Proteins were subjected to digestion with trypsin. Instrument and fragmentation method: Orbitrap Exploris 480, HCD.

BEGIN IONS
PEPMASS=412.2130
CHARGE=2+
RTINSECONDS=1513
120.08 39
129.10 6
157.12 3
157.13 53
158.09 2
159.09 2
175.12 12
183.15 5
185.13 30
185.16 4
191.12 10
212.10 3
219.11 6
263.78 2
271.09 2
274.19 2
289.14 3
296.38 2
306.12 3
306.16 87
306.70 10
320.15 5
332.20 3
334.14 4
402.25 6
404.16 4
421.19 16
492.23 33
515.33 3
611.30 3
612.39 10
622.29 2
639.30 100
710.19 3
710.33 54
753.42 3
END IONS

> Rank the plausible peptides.
LAFADMR, confident

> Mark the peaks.
- Imm-F, 120.08
- a2, 157.13
- y1-NH3, 158.09
- y1, 175.12
- b2, 185.13
- AF-CO internal, 191.12
- AF internal, 219.11
- y2-NH3, 289.14
- y2, 306.16
- y5++, 320.15
- b3, 332.20
- FAD internal, 334.14
- y3-NH3, 404.16
- y3, 421.19
- y4, 492.23
- y5, 639.30
- y6, 710.33

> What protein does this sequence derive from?
Terminase small subunit (C3Y92_19425, A0A4P6HQF2, Solidesulfovibrio carbinolicus), residues 74 to 80.